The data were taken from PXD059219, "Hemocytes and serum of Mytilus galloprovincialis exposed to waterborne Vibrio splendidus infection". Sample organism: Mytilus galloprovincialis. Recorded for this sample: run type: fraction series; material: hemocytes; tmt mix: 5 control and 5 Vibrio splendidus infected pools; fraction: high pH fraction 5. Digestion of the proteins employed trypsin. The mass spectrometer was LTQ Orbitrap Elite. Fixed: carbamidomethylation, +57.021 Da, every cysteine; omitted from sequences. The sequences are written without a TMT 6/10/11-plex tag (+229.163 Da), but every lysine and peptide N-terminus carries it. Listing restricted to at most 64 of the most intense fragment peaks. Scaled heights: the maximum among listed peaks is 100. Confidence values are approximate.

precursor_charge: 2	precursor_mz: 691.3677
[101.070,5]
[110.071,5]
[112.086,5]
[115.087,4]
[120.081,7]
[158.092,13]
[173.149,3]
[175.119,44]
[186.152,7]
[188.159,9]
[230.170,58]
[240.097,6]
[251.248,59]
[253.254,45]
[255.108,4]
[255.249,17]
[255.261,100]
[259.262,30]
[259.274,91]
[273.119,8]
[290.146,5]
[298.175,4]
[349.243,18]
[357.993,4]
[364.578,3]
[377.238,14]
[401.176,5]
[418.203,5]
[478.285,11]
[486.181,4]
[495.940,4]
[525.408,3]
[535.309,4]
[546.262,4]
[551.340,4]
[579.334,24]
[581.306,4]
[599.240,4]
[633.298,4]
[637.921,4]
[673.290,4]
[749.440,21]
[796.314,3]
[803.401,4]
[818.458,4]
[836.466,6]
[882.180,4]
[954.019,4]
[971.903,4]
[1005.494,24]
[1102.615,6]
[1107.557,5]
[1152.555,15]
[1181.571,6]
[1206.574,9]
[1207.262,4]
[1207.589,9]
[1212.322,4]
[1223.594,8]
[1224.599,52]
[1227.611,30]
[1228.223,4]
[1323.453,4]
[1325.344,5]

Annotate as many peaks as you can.
175.119: y1
290.146: y2
418.203: y3
546.262: y4
633.298: y5
803.401: y7
1005.494: y9
377.238: b1
478.285: b2
579.334: b3
749.440: b5
836.466: b6
158.092: y1-NH3
273.119: y2-NH3
401.176: y3-NH3
673.290: y6-NH3
818.458: b6-H2O
349.243: a1
551.340: a3
101.070: Q immonium
112.086: R-NH3 immonium
120.081: F immonium
230.170: tag ion

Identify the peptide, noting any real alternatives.
FTTLGSQQDR (99%)

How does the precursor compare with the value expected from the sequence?
Since the calculated m/z is 691.3673, the error works out to +0.6 ppm.

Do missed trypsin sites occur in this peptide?
No missed cleavages.

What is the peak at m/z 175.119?
m/z 175.119 = y1; the last residue (R), charge 1+.